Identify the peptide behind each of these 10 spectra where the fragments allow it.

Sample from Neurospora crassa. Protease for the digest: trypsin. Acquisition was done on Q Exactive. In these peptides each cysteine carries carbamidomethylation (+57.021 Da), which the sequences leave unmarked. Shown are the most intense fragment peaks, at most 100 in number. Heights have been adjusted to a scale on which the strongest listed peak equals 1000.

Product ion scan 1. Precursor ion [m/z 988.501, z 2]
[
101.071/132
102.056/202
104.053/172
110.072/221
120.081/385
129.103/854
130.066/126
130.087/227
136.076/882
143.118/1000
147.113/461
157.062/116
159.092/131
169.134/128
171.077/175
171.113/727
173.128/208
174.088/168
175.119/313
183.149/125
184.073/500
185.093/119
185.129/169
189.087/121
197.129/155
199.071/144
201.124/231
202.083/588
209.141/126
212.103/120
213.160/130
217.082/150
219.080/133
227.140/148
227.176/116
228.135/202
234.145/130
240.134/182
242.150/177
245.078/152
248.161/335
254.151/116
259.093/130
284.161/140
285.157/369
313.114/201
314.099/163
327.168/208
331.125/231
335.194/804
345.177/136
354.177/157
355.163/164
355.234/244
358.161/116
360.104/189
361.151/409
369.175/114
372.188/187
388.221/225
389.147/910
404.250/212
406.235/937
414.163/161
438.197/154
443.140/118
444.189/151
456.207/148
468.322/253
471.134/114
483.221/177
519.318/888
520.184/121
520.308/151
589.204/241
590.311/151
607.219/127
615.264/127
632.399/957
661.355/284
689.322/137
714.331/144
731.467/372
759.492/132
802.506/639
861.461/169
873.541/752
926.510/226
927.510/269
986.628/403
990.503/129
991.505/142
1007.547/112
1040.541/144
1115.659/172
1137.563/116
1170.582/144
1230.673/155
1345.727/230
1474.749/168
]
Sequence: GLNSEEDDELAAVLLASTK isolated at M+1
Confidence: firm
Modified residues: none; Elemental formula: C83H139N21O34; Theoretical neutral mass: 1973.9793 Da; Intensity explained: 47%; Bonds covered: 15 of 18; Organism: Neurospora crassa
Peak assignments: 147.113: y1 | 248.161: y2 | 335.194: y3 | 406.235: y4 | 519.318: y5 | 632.399: y6 | 731.467: y7 | 802.506: y8 | 873.541: y9 | 986.628: y10 | 1115.659: y11 | 1345.727: y13 | 171.113: b2 | 285.157: b3 | 372.188: b4 | 129.103: y1-H2O | 130.087: y1-NH3 | 388.221: y4-H2O | 354.177: b4-H2O | 355.163: b4-NH3 | 483.221: b5-H2O | 143.118: a2 | 242.150: internal-AAV | 313.114: internal-NSE-H2O | 331.125: internal-NSE | 355.234: internal-LAAV | 358.161: internal-DEL | 360.104: internal-EDD | 102.056: E immonium

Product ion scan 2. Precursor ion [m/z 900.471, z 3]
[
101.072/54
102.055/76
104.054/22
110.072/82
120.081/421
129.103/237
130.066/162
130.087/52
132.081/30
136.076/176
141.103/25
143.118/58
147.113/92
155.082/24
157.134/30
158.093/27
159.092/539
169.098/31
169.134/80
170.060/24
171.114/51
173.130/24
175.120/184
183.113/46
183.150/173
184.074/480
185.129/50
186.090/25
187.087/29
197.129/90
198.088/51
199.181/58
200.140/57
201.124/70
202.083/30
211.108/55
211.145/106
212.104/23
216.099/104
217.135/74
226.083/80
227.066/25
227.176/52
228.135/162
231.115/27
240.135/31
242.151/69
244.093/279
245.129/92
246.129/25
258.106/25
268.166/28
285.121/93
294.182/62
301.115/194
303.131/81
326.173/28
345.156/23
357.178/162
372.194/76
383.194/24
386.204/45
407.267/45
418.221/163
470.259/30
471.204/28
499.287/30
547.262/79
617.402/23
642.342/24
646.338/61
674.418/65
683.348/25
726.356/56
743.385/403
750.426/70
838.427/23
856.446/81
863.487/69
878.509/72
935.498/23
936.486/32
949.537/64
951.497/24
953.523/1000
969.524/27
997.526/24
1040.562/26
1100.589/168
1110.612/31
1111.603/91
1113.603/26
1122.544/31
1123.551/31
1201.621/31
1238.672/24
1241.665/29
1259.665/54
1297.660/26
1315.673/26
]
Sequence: INELKQ(+0.98)EIAAWSNTFPLPVEGWR
Confidence: good
Modified residues: deamidation on Q6; Elemental formula: C125H187N31O36; Theoretical neutral mass: 2698.3755 Da; Intensity explained: 64%; Bonds covered: 16 of 22; Organism: Neurospora crassa
Peak assignments: 175.120: y1 | 418.221: y3 | 547.262: y4 | 646.338: y5 | 743.385: y6 | 372.194: y6++ | 953.523: y8 | 1100.589: y9 | 1201.621: y10 | 1315.673: y11 | 228.135: b2 | 357.178: b3 | 470.259: b4 | 856.446: b7 | 969.524: b8 | 1040.562: b9 | 1111.603: b10 | 158.093: y1-NH3 | 726.356: y6-NH3 | 935.498: y8-H2O | 936.486: y8-NH3 | 211.108: b2-NH3 | 838.427: b7-H2O | 200.140: a2 | 157.134: internal-IA-CO | 169.134: internal-PV-CO | 183.150: internal-PL-CO | 185.129: internal-IA | 197.129: internal-PV | 198.088: internal-NT-H2O | 202.083: internal-SN | 211.145: internal-PL | 216.099: internal-NT | 217.135: internal-FP-CO | 226.083: internal-NE-H2O | 244.093: internal-NE | 245.129: internal-FP | 285.121: internal-SNT-H2O | 303.131: internal-SNT | 326.173: internal-PVE | 345.156: internal-AWS | 383.194: internal-PVEG | 407.267: internal-PLPV | 102.055: E immonium | 120.081: F immonium | 159.092: W immonium

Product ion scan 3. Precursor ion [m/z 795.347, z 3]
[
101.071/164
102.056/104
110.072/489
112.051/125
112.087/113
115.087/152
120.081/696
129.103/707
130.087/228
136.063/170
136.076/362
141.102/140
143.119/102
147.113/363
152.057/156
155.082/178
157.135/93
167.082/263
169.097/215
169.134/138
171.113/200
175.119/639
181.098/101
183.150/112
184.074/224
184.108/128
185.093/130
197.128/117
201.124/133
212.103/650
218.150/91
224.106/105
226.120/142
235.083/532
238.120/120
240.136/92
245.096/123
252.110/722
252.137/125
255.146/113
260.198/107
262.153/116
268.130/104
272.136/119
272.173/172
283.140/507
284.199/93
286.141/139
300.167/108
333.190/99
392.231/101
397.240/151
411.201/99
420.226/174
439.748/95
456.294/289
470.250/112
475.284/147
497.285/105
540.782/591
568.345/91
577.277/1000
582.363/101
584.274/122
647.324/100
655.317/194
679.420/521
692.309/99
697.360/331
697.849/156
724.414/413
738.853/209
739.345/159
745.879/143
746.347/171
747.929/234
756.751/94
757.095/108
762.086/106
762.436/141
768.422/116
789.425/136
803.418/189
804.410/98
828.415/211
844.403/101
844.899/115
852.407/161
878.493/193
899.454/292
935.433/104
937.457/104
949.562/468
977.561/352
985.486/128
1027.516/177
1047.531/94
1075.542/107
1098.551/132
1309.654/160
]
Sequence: NHPM(+15.99)SGVLS(+79.97)PANFDKDPMSSR isolated at M+1
Confidence: fair
Peak assignments: 175.119: y1 | 262.153: y2 | 577.277: y5 | 692.309: y6 | 935.433: y8 | 252.110: b2 | 852.407: b8 | 235.083: b2-NH3 | 283.140: internal-PAN | 110.072: H immonium | 112.087: R-NH3 immonium | 120.081: F immonium

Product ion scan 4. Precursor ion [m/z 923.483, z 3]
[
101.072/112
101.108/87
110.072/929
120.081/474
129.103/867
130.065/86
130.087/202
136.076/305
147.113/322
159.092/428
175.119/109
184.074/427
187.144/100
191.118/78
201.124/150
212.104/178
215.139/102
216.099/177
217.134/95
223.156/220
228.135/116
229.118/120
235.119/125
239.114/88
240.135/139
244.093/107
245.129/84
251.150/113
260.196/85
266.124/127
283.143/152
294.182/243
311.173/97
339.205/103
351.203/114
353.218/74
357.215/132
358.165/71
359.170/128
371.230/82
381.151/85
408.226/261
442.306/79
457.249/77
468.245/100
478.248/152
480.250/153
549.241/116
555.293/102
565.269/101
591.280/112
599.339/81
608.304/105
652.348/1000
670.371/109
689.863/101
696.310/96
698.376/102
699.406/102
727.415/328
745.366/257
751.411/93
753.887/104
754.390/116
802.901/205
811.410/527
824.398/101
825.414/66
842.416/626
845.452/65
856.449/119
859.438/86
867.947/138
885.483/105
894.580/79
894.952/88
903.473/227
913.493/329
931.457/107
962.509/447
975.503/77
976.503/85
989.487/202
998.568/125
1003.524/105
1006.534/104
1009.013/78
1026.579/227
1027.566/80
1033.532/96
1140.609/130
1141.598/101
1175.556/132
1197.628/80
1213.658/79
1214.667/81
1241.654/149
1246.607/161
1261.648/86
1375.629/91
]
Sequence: RLEAGSLWINTHQDLAPNVPFGGFK isolated at M+1
Confidence: firm
Modified residues: none; Elemental formula: C127H191N35O35; Theoretical neutral mass: 2766.4242 Da; Intensity explained: 61%; Bonds covered: 17 of 24; Organism: Neurospora crassa
Peak assignments: 147.113: y1 | 294.182: y2 | 351.203: y3 | 408.226: y4 | 555.293: y5 | 652.348: y6 | 751.411: y7 | 962.509: y9 | 1033.532: y10 | 1261.648: y12 | 727.415: b7 | 913.493: b8 | 457.249: b8++ | 1026.579: b9 | 1140.609: b10 | 1241.654: b11 | 689.863: b12++ | 753.887: b13++ | 811.410: b14++ | 867.947: b15++ | 903.473: b16++ | 1009.013: b18++ | 129.103: y1-H2O | 130.087: y1-NH3 | 191.118: b3-H2O++ | 802.901: b14-NH3++ | 859.438: b15-NH3++ | 894.952: b16-NH3++ | 201.124: internal-SL | 212.104: internal-PN | 216.099: internal-NT | 217.134: internal-PF-CO | 228.135: internal-IN | 229.118: internal-DL | 239.114: internal-TH | 244.093: internal-QD | 245.129: internal-PF | 266.124: internal-HQ | 283.143: internal-APN | 311.173: internal-PNV | 359.170: internal-PFGG | 381.151: internal-HQD | 101.072: Q immonium | 101.108: K immonium | 110.072: H immonium | 120.081: F immonium | 159.092: W immonium | 754.390: b13++ M+1

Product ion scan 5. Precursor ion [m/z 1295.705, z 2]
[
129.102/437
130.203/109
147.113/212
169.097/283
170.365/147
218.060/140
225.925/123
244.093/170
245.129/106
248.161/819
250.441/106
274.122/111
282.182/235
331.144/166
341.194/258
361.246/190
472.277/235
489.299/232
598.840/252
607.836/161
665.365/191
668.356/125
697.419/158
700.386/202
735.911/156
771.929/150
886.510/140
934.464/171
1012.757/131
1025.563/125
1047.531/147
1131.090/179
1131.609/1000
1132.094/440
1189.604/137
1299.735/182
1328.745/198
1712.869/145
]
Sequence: VLDPSRPFLGFVAAAIGCLDQITK isolated at M+2
Confidence: good
Modified residues: only the fixed ones; Elemental formula: C118H190N30O33S; Theoretical neutral mass: 2587.3832 Da; Intensity explained: 46%; Bonds covered: 11 of 23; Organism: Neurospora crassa
Peak assignments: 147.113: y1 | 248.161: y2 | 361.246: y3 | 489.299: y4 | 934.464: y8 | 1047.531: y9 | 1189.604: y11 | 1131.090: y21++ | 1025.563: b9 | 1328.745: b12 | 700.386: b13++ | 735.911: b14++ | 129.102: y1-H2O | 472.277: y4-NH3 | 331.144: internal-IGC | 341.194: internal-PSR

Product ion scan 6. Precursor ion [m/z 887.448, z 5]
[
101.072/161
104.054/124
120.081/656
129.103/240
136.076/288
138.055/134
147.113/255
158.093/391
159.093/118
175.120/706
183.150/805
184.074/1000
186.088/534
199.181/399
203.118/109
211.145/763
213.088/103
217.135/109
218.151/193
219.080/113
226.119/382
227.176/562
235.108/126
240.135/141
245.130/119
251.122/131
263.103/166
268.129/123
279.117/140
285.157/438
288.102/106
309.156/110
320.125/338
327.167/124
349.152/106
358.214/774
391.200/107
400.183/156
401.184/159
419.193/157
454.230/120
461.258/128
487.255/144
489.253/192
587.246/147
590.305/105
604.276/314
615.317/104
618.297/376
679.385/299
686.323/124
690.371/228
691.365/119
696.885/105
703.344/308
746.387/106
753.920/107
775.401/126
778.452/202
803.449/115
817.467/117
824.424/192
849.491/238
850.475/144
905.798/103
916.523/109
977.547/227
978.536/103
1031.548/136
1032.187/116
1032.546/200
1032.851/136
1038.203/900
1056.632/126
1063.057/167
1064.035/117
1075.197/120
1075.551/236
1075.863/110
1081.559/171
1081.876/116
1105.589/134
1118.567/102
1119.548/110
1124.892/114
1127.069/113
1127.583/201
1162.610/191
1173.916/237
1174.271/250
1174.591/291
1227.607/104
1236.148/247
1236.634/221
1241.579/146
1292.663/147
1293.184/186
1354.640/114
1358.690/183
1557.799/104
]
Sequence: NAVDFGVPLFMEPQTAMLFAQCMAEKLPRPEGIPSEVRR isolated at M+1
Confidence: fair
Next best: NAVDFGVPLFMEPQTAMLFAQ(+0.98)CMAEKLPRPEGIPSEVRR (speculative)
Deamidation and a 13C precursor both add about 1 Da.
Organism: Neurospora crassa
Peak assignments for the first candidate: 175.120: y1 | 696.885: y12++ | 817.467: y14++ | 1063.057: y18++ | 1127.069: y19++ | 1162.610: y20++ | 775.401: y20+++ | 1236.148: y21++ | 824.424: y21+++ | 1292.663: y22++ | 905.798: y23+++ | 1038.203: y27+++ | 1124.892: y29+++ | 186.088: b2 | 285.157: b3 | 400.183: b4 | 604.276: b6 | 703.344: b7 | 1173.916: b31+++ | 1118.567: y19-NH3++ | 1227.607: y21-NH3++ | 268.129: b3-NH3 | 587.246: b6-NH3 | 686.323: b7-NH3 | 158.093: a2 | 309.156: internal-PQT-H2O | 320.125: internal-DFG | 327.167: internal-PQT | 358.214: internal-PLF | 419.193: internal-VDFG | 489.253: internal-PLFM | 618.297: internal-PLFME | 101.072: Q immonium | 104.054: M immonium | 120.081: F immonium

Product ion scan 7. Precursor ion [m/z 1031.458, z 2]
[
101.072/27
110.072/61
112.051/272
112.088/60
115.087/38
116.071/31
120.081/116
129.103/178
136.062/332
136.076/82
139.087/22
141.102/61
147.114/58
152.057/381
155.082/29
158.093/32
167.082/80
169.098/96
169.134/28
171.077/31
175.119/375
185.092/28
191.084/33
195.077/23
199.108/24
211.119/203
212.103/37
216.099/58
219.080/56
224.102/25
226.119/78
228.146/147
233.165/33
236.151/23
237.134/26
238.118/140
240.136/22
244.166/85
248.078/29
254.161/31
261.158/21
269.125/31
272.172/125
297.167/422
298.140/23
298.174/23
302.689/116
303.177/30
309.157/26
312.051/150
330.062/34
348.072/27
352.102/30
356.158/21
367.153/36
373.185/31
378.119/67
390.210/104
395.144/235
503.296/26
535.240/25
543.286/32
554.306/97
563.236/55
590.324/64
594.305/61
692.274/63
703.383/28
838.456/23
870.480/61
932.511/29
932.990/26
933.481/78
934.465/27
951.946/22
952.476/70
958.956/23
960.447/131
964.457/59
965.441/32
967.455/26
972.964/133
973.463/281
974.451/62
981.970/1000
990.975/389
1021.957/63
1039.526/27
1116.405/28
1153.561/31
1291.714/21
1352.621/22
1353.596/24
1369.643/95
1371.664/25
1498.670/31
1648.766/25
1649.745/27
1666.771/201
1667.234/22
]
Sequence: ARS(+79.97)PAESENSNFTSISQR isolated at M+1
Confidence: firm
Modified residues: phosphorylation on S3; Elemental formula: C80H130N27O35P; Theoretical neutral mass: 2059.8960 Da; Intensity explained: 47%; Bonds covered: 13 of 17; Organism: Neurospora crassa
Peak assignments: 175.119: y1 | 303.177: y2 | 390.210: y3 | 503.296: y4 | 590.324: y5 | 838.456: y7 | 952.476: y8 | 1039.526: y9 | 1153.561: y10 | 1369.643: y12 | 1498.670: y13 | 1666.771: y15 | 228.146: b2 | 395.144: b3 | 563.236: b5 | 692.274: b6 | 158.093: y1-NH3 | 373.185: y3-NH3 | 934.465: y8-H2O | 1352.621: y12-NH3 | 1648.766: y15-H2O | 1649.745: y15-NH3 | 211.119: b2-NH3 | 297.167: b3-H3PO4 | 378.119: b3-NH3 | 594.305: b6-H3PO4 | 367.153: a3 | 535.240: a5 | 981.970: parent-H3PO4++ | 1021.957: parent-H2O++ | 141.102: internal-PA-CO | 169.098: internal-PA | 216.099: internal-SQ | 298.140: internal-PAE | 101.072: Q immonium | 112.088: R-NH3 immonium | 120.081: F immonium

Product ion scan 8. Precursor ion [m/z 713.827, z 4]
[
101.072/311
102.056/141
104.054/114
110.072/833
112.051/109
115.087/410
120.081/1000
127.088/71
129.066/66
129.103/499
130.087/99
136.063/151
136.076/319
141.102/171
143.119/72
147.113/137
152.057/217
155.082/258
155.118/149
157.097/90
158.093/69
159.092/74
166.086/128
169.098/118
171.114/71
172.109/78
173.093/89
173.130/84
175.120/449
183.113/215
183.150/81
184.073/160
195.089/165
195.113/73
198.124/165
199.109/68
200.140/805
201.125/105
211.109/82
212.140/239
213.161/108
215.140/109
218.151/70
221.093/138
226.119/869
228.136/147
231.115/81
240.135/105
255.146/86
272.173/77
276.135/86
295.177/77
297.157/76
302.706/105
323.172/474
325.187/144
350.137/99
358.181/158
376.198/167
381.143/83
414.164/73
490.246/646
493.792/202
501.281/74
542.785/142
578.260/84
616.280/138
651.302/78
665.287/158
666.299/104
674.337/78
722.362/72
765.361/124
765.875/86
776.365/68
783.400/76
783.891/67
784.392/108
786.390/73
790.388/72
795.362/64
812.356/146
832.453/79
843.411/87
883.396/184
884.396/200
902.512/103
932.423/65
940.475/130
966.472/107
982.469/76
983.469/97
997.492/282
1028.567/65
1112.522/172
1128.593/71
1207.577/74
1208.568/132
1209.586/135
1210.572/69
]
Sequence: NISDTQLAHAAS(+79.97)AHELDGPGAPQPSMR isolated at M+1
Confidence: speculative
Next best: NIS(+79.97)DTQLAHAASAHELDGPGAPQPSMR isolated at M+1 (speculative); NISDT(+79.97)QLAHAASAHELDGPGAPQPSMR isolated at M+1 (speculative)
These differ only in where the modification sits.
Organism: Neurospora crassa
Peak assignments for the first candidate: 175.120: y1 | 490.246: y4 | 358.181: y6++ | 786.390: y7 | 940.475: y9 | 997.492: y10 | 1112.522: y11 | 228.136: b2 | 843.411: b8 | 158.093: y1-NH3 | 1207.577: y12-H2O | 1208.568: y12-NH3 | 211.109: b2-NH3 | 297.157: b3-H2O | 200.140: a2 | 226.119: internal-PGA | 323.172: internal-PQP | 101.072: Q immonium | 102.056: E immonium | 104.054: M immonium | 110.072: H immonium

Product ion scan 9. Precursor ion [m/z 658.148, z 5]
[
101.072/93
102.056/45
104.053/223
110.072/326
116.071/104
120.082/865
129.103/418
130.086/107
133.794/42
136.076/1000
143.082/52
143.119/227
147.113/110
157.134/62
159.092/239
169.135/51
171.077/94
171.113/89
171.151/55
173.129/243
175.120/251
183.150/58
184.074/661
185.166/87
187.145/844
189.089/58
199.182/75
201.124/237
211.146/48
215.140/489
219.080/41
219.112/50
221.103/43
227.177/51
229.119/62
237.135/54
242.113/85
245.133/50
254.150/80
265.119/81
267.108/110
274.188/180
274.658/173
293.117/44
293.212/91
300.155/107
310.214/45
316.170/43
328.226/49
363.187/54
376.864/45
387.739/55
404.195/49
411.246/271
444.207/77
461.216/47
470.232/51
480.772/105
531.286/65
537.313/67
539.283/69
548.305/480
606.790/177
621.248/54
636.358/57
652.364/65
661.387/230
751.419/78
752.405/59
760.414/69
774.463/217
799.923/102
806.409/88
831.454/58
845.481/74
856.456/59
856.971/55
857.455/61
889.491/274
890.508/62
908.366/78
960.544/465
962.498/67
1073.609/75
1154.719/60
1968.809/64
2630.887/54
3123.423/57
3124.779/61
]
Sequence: TLIGDGLTVYETMRPLAYSMLADLIHHVR isolated at M+1
Confidence: good
Modified residues: none; Elemental formula: C147H237N39O42S2; Theoretical neutral mass: 3284.7050 Da; Intensity explained: 58%; Bonds covered: 11 of 28; Organism: Neurospora crassa
Peak assignments: 175.120: y1 | 274.188: y2 | 411.246: y3 | 548.305: y4 | 274.658: y4++ | 661.387: y5 | 774.463: y6 | 387.739: y6++ | 889.491: y7 | 960.544: y8 | 480.772: y8++ | 1073.609: y9 | 537.313: y9++ | 215.140: b2 | 328.226: b3 | 531.286: y4-NH3 | 310.214: b3-H2O | 539.283: b6-H2O | 652.364: b7-H2O | 187.145: a2 | 143.119: internal-IG-CO | 171.113: internal-IG | 173.129: internal-TV-CO | 183.150: internal-PL-CO | 199.182: internal-LI-CO | 201.124: internal-TV | 211.146: internal-PL | 219.080: internal-SM | 227.177: internal-LI | 229.119: internal-DL | 237.135: internal-HV | 245.133: internal-ML | 300.155: internal-LAD | 316.170: internal-MLA | 102.056: E immonium | 104.053: M immonium | 110.072: H immonium | 136.076: Y immonium

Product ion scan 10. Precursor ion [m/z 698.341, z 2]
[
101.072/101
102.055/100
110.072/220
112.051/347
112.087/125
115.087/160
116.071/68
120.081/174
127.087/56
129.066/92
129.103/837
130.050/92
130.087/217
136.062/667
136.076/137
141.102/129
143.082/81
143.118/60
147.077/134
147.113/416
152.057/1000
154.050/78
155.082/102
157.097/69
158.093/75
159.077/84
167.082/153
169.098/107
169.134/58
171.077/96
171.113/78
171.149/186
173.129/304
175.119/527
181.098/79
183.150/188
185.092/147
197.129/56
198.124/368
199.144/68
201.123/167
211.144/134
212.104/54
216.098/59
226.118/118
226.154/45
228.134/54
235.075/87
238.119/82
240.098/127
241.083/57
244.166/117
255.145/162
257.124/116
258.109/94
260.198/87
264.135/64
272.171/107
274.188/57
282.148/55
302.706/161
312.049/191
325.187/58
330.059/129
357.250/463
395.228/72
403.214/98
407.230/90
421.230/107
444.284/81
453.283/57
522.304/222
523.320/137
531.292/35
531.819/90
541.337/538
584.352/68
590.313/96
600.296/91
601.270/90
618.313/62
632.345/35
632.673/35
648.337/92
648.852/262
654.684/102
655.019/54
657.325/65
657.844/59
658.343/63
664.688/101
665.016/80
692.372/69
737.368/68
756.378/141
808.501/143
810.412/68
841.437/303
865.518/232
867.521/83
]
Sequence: SM(+15.99)S(+79.97)KGPAVPSPLK isolated at M+1
Confidence: good
Next best: S(+79.97)M(+15.99)SKGPAVPSPLK isolated at M+1 (speculative)
These differ only in where the modification sits.
Modified residues: oxidation on M2 and phosphorylation on S3; Elemental formula: C57H100N15O21PS; Theoretical neutral mass: 1393.6677 Da; Intensity explained: 26%; Bonds covered: 8 of 12; Organism: Neurospora crassa
Peak assignments for the first candidate: 147.113: y1 | 260.198: y2 | 357.250: y3 | 444.284: y4 | 541.337: y5 | 808.501: y8 | 865.518: y9 | 235.075: b2 | 129.103: y1-H2O | 130.087: y1-NH3 | 523.320: y5-H2O | 531.819: y11-H3PO4++ | 171.077: b2-CH4SO | 756.378: b8-H3PO4 | 648.852: parent-H3PO4++